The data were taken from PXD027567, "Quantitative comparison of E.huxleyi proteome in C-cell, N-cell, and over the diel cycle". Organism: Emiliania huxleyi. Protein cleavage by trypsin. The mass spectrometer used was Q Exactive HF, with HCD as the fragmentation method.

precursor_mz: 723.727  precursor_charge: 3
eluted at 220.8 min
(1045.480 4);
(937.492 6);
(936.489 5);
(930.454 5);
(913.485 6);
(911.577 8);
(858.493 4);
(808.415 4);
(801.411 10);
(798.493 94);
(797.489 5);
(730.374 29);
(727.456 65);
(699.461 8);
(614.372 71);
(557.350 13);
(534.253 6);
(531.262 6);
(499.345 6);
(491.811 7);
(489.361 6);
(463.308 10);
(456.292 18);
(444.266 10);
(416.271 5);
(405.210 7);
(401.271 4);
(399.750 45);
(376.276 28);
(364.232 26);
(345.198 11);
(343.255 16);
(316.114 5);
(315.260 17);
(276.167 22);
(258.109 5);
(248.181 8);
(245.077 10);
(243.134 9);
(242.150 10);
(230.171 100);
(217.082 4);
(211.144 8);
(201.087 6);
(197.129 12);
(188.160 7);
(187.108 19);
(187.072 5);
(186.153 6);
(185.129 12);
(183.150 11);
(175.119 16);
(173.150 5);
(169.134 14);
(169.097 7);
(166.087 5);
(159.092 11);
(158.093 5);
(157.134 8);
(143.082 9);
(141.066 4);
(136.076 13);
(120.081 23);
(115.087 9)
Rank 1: [TMT6plex]-DVLGLALAAADEAPVEETR, near certain, 99%
Calculated monoisotopic mass: 2168.1528 Da | Matched intensity: 53% | Bond coverage: 15 of 18 | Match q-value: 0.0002 | Protein: methylcrotonoyl-CoA carboxylase (EHUX00137_LOCUS625, A0A7S3RDX4) | Location: 549-567 | Protein's organism: Emiliania huxleyi | Observed mass: 2168.159 Da
Fragment annotation:
(1045.480 4) "y9";
(937.492 6) "none";
(936.489 5) "none";
(930.454 5) "y8";
(913.485 6) "none";
(911.577 8) "b7";
(858.493 4) "none";
(808.415 4) "none";
(801.411 10) "y7";
(798.493 94) "b6";
(797.489 5) "none";
(730.374 29) "y6";
(727.456 65) "b5";
(699.461 8) "a5";
(614.372 71) "b4";
(557.350 13) "b3";
(534.253 6) "y4";
(531.262 6) "none";
(499.345 6) "none";
(491.811 7) "none";
(489.361 6) "none";
(463.308 10) "none";
(456.292 18) "none";
(444.266 10) "b2";
(416.271 5) "a2";
(405.210 7) "y3";
(401.271 4) "none";
(399.750 45) "none";
(376.276 28) "none";
(364.232 26) "none";
(345.198 11) "b1";
(343.255 16) "none";
(316.114 5) "internal-ADE";
(315.260 17) "none";
(276.167 22) "y2";
(258.109 5) "internal-AAD";
(248.181 8) "none";
(245.077 10) "none";
(243.134 9) "none";
(242.150 10) "internal-GLA";
(230.171 100) "tag ion";
(217.082 4) "none";
(211.144 8) "none";
(201.087 6) "none";
(197.129 12) "none";
(188.160 7) "none";
(187.108 19) "none";
(187.072 5) "none";
(186.153 6) "none";
(185.129 12) "none";
(183.150 11) "none";
(175.119 16) "y1";
(173.150 5) "none";
(169.134 14) "none";
(169.097 7) "none";
(166.087 5) "none";
(159.092 11) "none";
(158.093 5) "y1-NH3";
(157.134 8) "none";
(143.082 9) "none";
(141.066 4) "none";
(136.076 13) "none";
(120.081 23) "none";
(115.087 9) "none"